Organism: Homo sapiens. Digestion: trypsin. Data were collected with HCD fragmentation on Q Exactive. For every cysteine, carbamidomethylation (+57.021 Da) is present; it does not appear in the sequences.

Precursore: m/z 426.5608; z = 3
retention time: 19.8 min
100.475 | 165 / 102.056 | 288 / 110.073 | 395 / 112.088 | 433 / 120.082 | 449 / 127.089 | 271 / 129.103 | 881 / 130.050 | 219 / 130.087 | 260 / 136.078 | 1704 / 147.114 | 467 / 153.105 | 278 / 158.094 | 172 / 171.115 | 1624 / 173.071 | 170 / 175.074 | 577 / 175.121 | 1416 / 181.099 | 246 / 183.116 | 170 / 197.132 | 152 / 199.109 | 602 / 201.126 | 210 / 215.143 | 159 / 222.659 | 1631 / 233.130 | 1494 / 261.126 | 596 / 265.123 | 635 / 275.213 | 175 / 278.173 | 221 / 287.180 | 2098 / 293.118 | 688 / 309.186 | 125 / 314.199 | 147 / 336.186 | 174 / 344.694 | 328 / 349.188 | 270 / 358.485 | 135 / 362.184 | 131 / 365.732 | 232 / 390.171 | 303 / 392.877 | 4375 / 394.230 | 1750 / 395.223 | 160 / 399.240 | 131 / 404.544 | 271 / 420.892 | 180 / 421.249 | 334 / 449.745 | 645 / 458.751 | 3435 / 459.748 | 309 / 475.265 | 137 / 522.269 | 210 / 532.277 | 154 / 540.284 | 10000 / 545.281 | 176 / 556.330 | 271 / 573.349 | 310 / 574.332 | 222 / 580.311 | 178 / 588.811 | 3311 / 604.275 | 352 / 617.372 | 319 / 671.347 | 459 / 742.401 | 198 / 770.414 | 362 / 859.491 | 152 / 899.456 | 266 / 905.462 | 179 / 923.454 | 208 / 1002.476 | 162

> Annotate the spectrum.
175.121: y1, 222.659: y3²⁺, 573.349: y4, 287.180: y4²⁺, 344.694: y5²⁺, 394.230: y6²⁺, 458.751: y7²⁺, 540.284: y8²⁺, 588.811: y9²⁺, 392.877: y9³⁺, 199.109: b2, 158.094: y1-NH3, 314.199: y2-NH3, 556.330: y4-NH3, 278.173: y4-H2O²⁺, 671.347: y5-NH3, 336.186: y5-NH3²⁺, 770.414: y6-NH3, 899.456: y7-NH3, 449.745: y7-H2O²⁺, 181.099: b2-H2O, 171.115: a2, 233.130: internal-PY-CO, 261.126: internal-PY, 265.123: internal-YE-CO, 293.118: internal-YE, 390.171: internal-PYE, 399.240: internal-ELR, 102.056: Imm-E, 112.088: Imm-R-NH3, 136.078: Imm-Y

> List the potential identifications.
TPYEVDELRR
ID confidence: 99%
Could also be: none in contention